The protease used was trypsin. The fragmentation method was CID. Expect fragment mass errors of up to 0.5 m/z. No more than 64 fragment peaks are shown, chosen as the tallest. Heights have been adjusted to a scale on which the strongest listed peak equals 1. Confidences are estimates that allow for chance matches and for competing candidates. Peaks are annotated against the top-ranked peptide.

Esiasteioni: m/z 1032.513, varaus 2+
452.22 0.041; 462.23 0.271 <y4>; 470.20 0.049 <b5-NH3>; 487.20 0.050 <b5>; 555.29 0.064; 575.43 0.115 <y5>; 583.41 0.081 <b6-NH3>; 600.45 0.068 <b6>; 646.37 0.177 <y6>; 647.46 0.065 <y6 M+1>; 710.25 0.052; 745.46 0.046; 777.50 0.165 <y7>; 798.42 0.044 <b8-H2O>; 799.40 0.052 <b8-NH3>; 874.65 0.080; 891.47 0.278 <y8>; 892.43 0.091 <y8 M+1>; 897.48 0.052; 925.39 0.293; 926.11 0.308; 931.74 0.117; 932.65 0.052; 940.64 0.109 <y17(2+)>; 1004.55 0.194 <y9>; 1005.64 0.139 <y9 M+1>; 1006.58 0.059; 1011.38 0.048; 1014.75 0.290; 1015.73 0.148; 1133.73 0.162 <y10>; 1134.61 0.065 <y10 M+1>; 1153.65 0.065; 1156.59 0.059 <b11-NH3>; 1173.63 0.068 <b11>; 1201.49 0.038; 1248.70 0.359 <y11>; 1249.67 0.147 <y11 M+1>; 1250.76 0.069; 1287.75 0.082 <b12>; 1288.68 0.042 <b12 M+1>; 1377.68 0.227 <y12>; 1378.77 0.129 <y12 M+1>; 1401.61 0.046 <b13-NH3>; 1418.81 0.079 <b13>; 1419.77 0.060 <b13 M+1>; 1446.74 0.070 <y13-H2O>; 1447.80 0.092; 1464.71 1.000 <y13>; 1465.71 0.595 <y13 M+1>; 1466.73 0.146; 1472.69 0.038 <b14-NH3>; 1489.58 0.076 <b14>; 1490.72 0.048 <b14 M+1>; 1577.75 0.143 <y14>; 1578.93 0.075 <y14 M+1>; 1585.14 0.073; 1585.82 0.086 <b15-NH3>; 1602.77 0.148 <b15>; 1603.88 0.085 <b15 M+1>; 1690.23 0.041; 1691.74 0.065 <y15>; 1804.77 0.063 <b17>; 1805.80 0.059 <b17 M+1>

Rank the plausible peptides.
IASTNISEDELNMAISDIK
How sure: 99%

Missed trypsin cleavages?
Missed cleavages: none.

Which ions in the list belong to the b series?
b5, b6, b11, b12, b13, b14, b15 and b17.

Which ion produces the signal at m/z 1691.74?
It is y15 at m/z 1691.74: the last 15 residues (NISEDELNMAISDIK), charge 1+.